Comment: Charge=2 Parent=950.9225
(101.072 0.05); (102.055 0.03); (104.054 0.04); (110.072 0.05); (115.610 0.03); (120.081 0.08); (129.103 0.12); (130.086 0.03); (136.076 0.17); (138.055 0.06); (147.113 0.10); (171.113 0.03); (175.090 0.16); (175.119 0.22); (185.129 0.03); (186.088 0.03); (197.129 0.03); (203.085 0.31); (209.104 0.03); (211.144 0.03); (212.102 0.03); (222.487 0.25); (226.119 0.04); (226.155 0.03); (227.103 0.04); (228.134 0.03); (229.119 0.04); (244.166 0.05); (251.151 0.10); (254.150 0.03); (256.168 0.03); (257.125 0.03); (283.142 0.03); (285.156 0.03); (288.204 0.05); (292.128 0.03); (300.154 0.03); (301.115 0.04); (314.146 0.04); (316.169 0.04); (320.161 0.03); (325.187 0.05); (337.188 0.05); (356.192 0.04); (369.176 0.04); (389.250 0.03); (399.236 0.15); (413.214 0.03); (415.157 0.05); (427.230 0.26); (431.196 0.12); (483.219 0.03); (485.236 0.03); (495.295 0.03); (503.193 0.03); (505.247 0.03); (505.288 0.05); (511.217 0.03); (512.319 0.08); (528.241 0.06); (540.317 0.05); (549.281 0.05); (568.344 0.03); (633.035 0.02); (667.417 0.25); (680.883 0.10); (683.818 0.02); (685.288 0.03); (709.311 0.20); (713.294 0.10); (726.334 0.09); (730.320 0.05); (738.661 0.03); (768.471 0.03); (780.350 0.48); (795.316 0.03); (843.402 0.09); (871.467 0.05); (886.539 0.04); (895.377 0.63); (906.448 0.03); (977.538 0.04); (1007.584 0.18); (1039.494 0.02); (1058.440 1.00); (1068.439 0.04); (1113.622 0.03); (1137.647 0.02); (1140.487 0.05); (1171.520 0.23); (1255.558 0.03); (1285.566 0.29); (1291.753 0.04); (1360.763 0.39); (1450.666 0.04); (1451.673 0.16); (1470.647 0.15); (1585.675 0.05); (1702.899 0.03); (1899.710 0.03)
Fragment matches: 175.12 is y1 | 288.20 is y2 | 389.25 is y3 | 549.28 is y4 | 709.31 is y5 | 780.35 is y6 | 895.38 is y7 | 1058.44 is y8 | 1171.52 is y9 | 1285.57 is y10 | 1470.65 is y12 | 1585.68 is y13 | 203.09 is b2 | 316.17 is b3 | 431.20 is b4 | 730.32 is b7 | 843.40 is b8 | 713.29 is b7-NH3 | 175.09 is a2 | 185.13 is AL internal | 186.09 is GQ internal | 228.13 is NI internal | 229.12 is LD internal | 300.15 is ALD internal | 301.12 is DGQ internal | 356.19 is QNI internal | 413.21 is GQNI internal | 415.16 is DGQN internal | 101.07 is imm Q | 104.05 is imm M | 136.08 is imm Y
Top hit: MALDGQNIYN[+0.9840]AC[+57.0215]C[+57.0215]TLR
P(correct): 99%
Other candidates: none
Elemental formula: C77H125N23O27S3; Calculated mass: 1899.8277 Da; Intensity explained: 53%; Bonds covered: 13 of 15; From protein: Polypyrimidine tract-binding protein 3 (PTBP3, O95758); Species: Homo sapiens

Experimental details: The sample material stems from Homo sapiens. Experimental condition: material: kidney tissue; method: LC-MS/MS, Q Exactive HF. Proteins were proteolysed with trypsin. Fragmentation method: HCD.